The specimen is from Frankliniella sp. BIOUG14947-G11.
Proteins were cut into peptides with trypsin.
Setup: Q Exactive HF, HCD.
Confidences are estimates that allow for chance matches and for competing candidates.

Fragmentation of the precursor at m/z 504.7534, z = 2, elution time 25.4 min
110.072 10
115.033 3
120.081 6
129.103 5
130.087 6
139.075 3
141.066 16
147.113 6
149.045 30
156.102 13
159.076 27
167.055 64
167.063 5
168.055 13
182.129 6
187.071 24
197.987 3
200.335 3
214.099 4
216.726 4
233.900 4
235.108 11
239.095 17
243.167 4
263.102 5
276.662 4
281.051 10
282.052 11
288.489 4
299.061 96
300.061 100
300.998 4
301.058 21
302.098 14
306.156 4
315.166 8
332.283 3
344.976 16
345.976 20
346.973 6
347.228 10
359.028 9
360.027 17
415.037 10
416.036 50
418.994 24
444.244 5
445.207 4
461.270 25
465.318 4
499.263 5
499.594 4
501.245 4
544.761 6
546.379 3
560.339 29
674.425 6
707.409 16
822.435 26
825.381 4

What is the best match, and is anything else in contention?
#1 GEDFVNK[+72.0211]K: very likely

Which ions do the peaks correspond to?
[(147.113, "y1"), (347.228, "y2"), (461.270, "y3"), (560.339, "y4"), (707.409, "y5"), (822.435, "y6"), (187.071, "b2"), (302.098, "b3"), (129.103, "y1-H2O"), (130.087, "y1-NH3"), (444.244, "y3-NH3"), (159.076, "a2"), (120.081, "immonium F")]

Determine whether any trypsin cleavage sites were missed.
Zero.

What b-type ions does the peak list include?
b2 and b3.